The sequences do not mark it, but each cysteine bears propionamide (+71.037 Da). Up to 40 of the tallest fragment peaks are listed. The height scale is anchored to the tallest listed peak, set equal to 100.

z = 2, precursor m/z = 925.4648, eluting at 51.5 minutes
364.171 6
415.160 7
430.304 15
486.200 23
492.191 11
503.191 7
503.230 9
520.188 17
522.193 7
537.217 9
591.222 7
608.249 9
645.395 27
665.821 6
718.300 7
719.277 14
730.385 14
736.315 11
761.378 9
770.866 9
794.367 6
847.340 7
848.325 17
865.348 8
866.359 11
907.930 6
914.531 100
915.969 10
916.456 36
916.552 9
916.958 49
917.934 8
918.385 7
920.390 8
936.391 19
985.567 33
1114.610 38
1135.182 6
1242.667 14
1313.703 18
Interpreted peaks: 914.531 (y9); 916.958 (p-NH3^2+); 1114.610 (y11); 916.456 (p-H2O^2+); 985.567 (y10); 645.395 (y6); 936.391 (b8); 1313.703 (y13); 520.188 (b4-NH3); 848.325 (b7-NH3); 430.304 (y4); 719.277 (b6-NH3); 1242.667 (y12); 736.315 (b6); 537.217 (b4); 608.249 (b5); 865.348 (b7); 503.191 (internal CAQE); 847.340 (b7-H2O); 591.222 (b5-NH3); 718.300 (b6-H2O); 918.385 (b8-H2O)
Putative peptide: QSFCAQEAPTASQGLLK
Est. probability: 90%
Modifications: only the fixed ones; Monoisotopic mass: 1848.9040 Da; Precursor mass error: +6.0 ppm; Backbone bonds with an ion: 7 of 16; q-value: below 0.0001; Taxon: Homo sapiens

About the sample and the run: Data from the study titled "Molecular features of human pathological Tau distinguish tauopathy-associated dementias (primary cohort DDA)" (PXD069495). The material is from Homo sapiens. Sample details: material: cerebral cortex; clinical group: chronic traumatic encephalopathy; extract: sarkosyl-insoluble fraction. Protease: trypsin. For these measurements the instrument was timsTOF Pro.